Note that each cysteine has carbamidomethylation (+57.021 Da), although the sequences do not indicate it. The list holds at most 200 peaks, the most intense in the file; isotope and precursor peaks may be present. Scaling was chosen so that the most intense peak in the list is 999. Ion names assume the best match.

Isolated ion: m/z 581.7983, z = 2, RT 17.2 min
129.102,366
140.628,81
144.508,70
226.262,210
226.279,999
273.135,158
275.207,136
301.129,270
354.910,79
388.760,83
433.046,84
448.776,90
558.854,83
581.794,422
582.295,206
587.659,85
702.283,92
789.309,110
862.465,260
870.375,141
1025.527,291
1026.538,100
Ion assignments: 275.21 = y2 +KK, 862.47 = y8, 1025.53 = y9 +Y, 301.13 = b2 +HY, 702.28 = b6, 789.31 = b7 +S, 129.10 = y1-18, 870.38 = b8-18, 273.14 = a2, 581.79 = parent^2, 582.30 = parent^2 isotope, 1026.54 = y9 isotope
Call: HYDSAQSVKK (99%)
Modified residues: none; Error: +3.6 ppm; Intensity explained: 58%; Bonds covered: 5 of 9; Precursor neutral mass: 1161.582 Da; Order taken from the database: D3-Q6

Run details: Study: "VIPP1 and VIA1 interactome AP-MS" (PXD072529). Species in the dataset: Synechocystis sp. PCC 6803 and Chlamydomonas reinhardtii. Conditions of this sample: extract: co-immunoprecipitation eluate, in-gel trypsin digest. Proteins were digested with trypsin. The experiment used HCD for fragmentation.